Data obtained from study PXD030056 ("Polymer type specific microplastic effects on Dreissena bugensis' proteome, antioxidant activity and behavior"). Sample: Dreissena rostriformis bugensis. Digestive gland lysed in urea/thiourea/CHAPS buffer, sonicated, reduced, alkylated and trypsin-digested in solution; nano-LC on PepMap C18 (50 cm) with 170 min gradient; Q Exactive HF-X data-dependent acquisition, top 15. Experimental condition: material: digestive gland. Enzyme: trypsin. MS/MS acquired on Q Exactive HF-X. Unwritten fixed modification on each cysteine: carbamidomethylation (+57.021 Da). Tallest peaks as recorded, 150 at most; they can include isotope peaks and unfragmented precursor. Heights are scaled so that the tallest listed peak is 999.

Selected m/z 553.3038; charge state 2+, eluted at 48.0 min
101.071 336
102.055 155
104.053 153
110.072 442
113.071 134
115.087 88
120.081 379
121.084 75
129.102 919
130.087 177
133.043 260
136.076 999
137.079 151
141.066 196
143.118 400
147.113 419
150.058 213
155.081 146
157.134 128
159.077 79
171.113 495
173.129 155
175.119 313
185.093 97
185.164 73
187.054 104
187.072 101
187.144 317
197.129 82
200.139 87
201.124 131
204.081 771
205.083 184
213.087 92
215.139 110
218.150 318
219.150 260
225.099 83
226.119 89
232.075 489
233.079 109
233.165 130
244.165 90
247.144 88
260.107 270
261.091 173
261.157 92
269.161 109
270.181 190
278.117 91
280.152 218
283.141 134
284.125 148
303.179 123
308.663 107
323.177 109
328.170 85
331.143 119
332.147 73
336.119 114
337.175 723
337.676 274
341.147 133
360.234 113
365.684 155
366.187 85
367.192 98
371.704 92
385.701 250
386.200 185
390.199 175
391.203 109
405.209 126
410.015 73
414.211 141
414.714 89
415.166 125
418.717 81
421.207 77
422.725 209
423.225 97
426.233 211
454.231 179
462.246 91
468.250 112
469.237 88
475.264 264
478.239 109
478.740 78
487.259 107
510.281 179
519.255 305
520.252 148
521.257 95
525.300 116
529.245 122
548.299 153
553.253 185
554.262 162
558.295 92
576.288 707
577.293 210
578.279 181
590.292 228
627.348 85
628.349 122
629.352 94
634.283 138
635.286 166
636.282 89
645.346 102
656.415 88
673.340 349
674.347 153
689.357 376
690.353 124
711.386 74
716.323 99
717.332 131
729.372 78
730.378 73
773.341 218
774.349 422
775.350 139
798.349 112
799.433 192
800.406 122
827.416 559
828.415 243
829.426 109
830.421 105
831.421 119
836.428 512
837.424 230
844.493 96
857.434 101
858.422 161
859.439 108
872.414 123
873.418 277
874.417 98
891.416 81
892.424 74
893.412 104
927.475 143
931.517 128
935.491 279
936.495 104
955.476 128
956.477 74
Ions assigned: 120.08 imm F, 121.08 imm F 13C, 129.10 y1-18, 130.09 y1-17, 143.12 a2, 147.11 y1, 171.11 b2, 270.18 b3, 360.23 y3, 418.72 y7^2+, 468.25 y8^2+, 475.26 y4, 590.29 y5, 689.36 y6, 836.43 y7, 837.42 y7 13C, 935.49 y8, 936.50 y8 13C
Top hit: AVVFVDDRGK
Probability: 99%
Runners-up: none
Modifications: none; Formula: C49H80N14O15; Calculated mass: 1104.5928 Da; Error: +0.3 ppm; Cleavages seen: 7 of 9; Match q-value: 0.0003; Precursor neutral mass: 1104.593 Da
Another precursor seems to contribute: VRELETEYDSEQR/3 at m/z 551.93, with 175.12 y1, 303.18 y2, 519.26 y4, 627.35 b5, 634.28 y5, 857.43 b7